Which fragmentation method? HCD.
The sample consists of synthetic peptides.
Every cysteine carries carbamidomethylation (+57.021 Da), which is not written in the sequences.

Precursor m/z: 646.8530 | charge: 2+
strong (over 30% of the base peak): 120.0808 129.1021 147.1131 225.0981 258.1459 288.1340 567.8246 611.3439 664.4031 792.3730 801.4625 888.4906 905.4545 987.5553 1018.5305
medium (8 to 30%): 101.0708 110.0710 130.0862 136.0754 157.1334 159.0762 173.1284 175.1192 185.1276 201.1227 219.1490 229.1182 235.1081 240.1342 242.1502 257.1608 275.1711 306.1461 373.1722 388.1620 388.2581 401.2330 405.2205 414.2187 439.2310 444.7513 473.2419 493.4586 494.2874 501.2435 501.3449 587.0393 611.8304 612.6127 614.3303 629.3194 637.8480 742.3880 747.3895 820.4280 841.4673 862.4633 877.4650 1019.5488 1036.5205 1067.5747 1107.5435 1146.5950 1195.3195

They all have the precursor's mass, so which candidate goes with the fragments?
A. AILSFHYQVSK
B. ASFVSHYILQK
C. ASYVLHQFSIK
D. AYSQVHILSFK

Answer: B
Matches (b and y ions) = 4 for A, 20 for B, 5 for C and 4 for D.

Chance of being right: 99%
Peak assignments: 147.1131 (y1+) | 275.1711 (y2+) | 388.2581 (y3+) | 501.3449 (y4+) | 664.4031 (y5+) | 801.4625 (y6+) | 401.2330 (y6++) | 888.4906 (y7+) | 444.7513 (y7++) | 987.5553 (y8+) | 494.2874 (y8++) | 567.8246 (y9++) | 611.3439 (y10++) | 159.0762 (b2+) | 306.1461 (b3+) | 405.2205 (b4+) | 792.3730 (b7+) | 905.4545 (b8+) | 1018.5305 (b9+) | 1146.5950 (b10+) | 129.1021 (y1-H2O+) | 130.0862 (y1-NH3+) | 257.1608 (y2-H2O+) | 258.1459 (y2-NH3+) | 288.1340 (b3-H2O+) | 637.8480 (p-H2O++) | 225.0981 (int(SH)) | 235.1081 (int(SF)) | 242.1502 (int(LQ)) | 388.1620 (int(SHY)) | 501.2435 (int(SHYI)) | 101.0708 (immonium Q) | 110.0710 (immonium H) | 120.0808 (immonium F) | 136.0754 (immonium Y)